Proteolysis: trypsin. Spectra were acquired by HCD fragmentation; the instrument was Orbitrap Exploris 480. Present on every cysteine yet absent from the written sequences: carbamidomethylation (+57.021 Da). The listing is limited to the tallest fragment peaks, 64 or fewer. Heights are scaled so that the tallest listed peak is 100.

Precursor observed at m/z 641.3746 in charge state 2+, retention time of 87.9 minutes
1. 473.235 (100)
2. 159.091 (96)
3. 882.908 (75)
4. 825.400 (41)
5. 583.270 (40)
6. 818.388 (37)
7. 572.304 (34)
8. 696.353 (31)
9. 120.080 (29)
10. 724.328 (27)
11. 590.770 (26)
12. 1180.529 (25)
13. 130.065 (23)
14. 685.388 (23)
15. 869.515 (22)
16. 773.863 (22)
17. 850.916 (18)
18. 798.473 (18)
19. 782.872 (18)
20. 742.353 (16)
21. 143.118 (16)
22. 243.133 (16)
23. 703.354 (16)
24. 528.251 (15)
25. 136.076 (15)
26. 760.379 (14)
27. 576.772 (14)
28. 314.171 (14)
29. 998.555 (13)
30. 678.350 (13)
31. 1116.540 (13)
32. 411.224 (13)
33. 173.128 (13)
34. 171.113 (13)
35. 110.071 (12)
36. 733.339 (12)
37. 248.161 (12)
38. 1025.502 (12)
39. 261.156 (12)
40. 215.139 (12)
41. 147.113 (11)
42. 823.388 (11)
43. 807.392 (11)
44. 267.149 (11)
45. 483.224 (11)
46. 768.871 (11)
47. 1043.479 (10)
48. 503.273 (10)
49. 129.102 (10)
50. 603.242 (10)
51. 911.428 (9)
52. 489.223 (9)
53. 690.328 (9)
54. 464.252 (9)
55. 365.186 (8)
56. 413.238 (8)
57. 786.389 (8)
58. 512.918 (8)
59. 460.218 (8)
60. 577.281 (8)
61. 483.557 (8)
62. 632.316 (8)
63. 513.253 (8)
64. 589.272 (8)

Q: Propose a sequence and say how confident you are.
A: GIIEALLVPDGGK
Estimated probability: 99%
Could also be: none

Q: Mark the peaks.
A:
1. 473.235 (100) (y5)
2. 159.091 (96) (unknown)
3. 882.908 (75) (unknown)
4. 825.400 (41) (unknown)
5. 583.270 (40) (unknown)
6. 818.388 (37) (unknown)
7. 572.304 (34) (y6)
8. 696.353 (31) (unknown)
9. 120.080 (29) (unknown)
10. 724.328 (27) (unknown)
11. 590.770 (26) (unknown)
12. 1180.529 (25) (unknown)
13. 130.065 (23) (unknown)
14. 685.388 (23) (y7)
15. 869.515 (22) (y9)
16. 773.863 (22) (unknown)
17. 850.916 (18) (unknown)
18. 798.473 (18) (y8)
19. 782.872 (18) (unknown)
20. 742.353 (16) (unknown)
21. 143.118 (16) (a2)
22. 243.133 (16) (unknown)
23. 703.354 (16) (unknown)
24. 528.251 (15) (unknown)
25. 136.076 (15) (unknown)
26. 760.379 (14) (unknown)
27. 576.772 (14) (unknown)
28. 314.171 (14) (int. IEA)
29. 998.555 (13) (y10)
30. 678.350 (13) (unknown)
31. 1116.540 (13) (unknown)
32. 411.224 (13) (unknown)
33. 173.128 (13) (unknown)
34. 171.113 (13) (b2)
35. 110.071 (12) (unknown)
36. 733.339 (12) (unknown)
37. 248.161 (12) (unknown)
38. 1025.502 (12) (unknown)
39. 261.156 (12) (y3)
40. 215.139 (12) (unknown)
41. 147.113 (11) (y1)
42. 823.388 (11) (unknown)
43. 807.392 (11) (unknown)
44. 267.149 (11) (unknown)
45. 483.224 (11) (unknown)
46. 768.871 (11) (unknown)
47. 1043.479 (10) (unknown)
48. 503.273 (10) (unknown)
49. 129.102 (10) (y1-H2O)
50. 603.242 (10) (unknown)
51. 911.428 (9) (unknown)
52. 489.223 (9) (unknown)
53. 690.328 (9) (unknown)
54. 464.252 (9) (unknown)
55. 365.186 (8) (unknown)
56. 413.238 (8) (b4)
57. 786.389 (8) (unknown)
58. 512.918 (8) (unknown)
59. 460.218 (8) (unknown)
60. 577.281 (8) (unknown)
61. 483.557 (8) (unknown)
62. 632.316 (8) (unknown)
63. 513.253 (8) (unknown)
64. 589.272 (8) (unknown)

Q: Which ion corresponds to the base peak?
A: The identity of the m/z 473.235 peak is y5: the last 5 residues (PDGGK), charge 1+.

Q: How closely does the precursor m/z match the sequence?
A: The expected m/z is 641.3743, making the error +0.5 ppm.

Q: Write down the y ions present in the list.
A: y1, y3, y5, y6, y7, y8, y9 and y10.

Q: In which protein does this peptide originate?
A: Dihydrolipoyllysine-residue succinyltransferase component of 2-oxoglutarate dehydrogenase complex, mitochondrial (Dlst, Q01205), residues 122 to 134.